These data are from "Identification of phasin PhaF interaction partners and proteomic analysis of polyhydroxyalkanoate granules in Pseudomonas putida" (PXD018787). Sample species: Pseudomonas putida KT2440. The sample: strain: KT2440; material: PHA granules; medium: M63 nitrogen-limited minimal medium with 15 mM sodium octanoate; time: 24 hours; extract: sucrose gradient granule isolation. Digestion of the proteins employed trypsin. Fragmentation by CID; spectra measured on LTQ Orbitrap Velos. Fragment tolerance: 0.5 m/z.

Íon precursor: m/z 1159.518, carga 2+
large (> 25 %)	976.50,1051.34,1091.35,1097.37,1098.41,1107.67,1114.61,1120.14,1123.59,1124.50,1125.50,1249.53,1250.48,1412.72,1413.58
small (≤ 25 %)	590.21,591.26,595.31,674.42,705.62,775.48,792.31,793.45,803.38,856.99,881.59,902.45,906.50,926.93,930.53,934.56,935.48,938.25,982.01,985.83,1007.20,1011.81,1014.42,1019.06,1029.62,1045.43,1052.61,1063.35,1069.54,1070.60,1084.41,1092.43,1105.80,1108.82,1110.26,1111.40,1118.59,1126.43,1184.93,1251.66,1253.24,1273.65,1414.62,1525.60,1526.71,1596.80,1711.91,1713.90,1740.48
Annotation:
y6: 590.21
y8: 792.31
y10: 976.50
y11: 1091.35
y13: 1249.53
y14: 1412.72
y15: 1525.60
y16: 1596.80
y17: 1711.91
b8: 906.50
b9: 1069.54
b14: 1526.71
b9-H2O: 1051.34
a10: 1098.41
b9 isotope: 1070.60
y11 isotope: 1092.43
y13 isotope: 1250.48
Leading candidate: WGSLYDALYGTDAISDEGGAEK, 0.99
Mods: none
Calculated monoisotopic mass: 2317.0386 Da
Cleavages seen: 9 of 21
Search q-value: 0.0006
From protein: Malate synthase G (glcB, Q88QX8)
Precursor neutral mass: 2317.021 Da
Order not shown by the fragments: W1-Y5, G10-T11, A13-I14, S15-D16, E17-K22